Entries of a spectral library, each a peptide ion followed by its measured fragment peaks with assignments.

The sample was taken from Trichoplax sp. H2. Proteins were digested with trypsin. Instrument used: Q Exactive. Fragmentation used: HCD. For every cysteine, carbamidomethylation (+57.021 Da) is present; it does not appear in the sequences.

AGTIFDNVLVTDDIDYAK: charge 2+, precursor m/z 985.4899
136.075; 39 "immonium Y"
136.662; 10
137.713; 8
140.860; 10
143.624; 11
169.441; 8
212.104; 18 "b(3)-H2O+"
218.150; 11 "y(2)+"
218.516; 8
230.114; 22 "b(3)+"
272.170; 15
297.192; 49
315.203; 15 "a(4)+"
325.184; 33 "b(4)-H2O+"
343.196; 15 "b(4)+"
381.213; 18 "y(3)+"
399.475; 11
427.558; 9
496.241; 48 "y(4)+"
587.284; 10 "b(6)-H2O+"
589.300; 11
609.322; 18 "y(5)+"
670.284; 12
724.351; 12 "y(6)+"
801.379; 16 "b(8)-NH3+"
839.378; 16 "y(7)+"
940.425; 78 "y(8)+"
1039.489; 68 "y(9)+"
1152.571; 100 "y(10)+"
1251.631; 12 "y(11)+"
1480.695; 20 "y(13)+"
1481.731; 14
1627.784; 19 "y(14)+"
Estimated confidence: high